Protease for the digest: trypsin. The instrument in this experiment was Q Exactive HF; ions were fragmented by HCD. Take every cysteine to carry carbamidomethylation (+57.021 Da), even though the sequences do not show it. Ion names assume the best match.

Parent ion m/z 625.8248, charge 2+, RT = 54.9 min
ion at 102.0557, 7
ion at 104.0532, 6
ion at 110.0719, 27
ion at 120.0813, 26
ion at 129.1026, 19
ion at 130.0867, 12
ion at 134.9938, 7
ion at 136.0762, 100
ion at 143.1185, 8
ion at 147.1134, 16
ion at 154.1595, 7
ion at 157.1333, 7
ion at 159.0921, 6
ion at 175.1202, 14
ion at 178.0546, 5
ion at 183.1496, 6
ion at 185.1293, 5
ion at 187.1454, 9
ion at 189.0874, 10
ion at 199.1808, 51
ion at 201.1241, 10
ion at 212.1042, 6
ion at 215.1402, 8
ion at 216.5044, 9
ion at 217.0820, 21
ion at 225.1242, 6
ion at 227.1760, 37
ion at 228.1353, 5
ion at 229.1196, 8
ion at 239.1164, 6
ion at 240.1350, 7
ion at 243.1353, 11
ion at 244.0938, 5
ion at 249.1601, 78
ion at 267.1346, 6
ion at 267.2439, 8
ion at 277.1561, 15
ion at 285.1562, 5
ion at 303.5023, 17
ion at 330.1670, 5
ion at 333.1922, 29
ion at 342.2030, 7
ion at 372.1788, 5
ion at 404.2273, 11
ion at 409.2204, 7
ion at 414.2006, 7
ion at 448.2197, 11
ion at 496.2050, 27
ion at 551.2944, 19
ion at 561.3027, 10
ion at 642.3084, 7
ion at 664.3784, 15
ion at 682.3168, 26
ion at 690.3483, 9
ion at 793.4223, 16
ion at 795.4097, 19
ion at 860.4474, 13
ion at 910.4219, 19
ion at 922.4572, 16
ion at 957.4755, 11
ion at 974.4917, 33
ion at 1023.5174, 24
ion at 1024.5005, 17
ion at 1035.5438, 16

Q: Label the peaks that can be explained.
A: Imm-E (102.0557), y_1-H2O (129.1026), y_1-NH3 (130.0867), Imm-Y (136.0762), y_1 (147.1134), Imm-W (159.0921), a_2 (249.1601), b_2 (277.1561), int. LNG (285.1562), y_2 (333.1922), int. NGLE (414.2006), b_4 (448.2197), b_5 (561.3027), b_6 (690.3483), y_7 (860.4474), y_8-NH3 (957.4755), y_8 (974.4917)

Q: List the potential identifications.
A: YLNGLEIDWK [99%]
Likely co-fragmented peptide: SELEELFAASR/2 at m/z 626.32, with y_1 (175.1202), b_2 (217.0820), b_3 (330.1670), y_4 (404.2273), y_5 (551.2944), y_6 (664.3784), y_7 (793.4223), y_8 (922.4572), y_9 (1035.5438)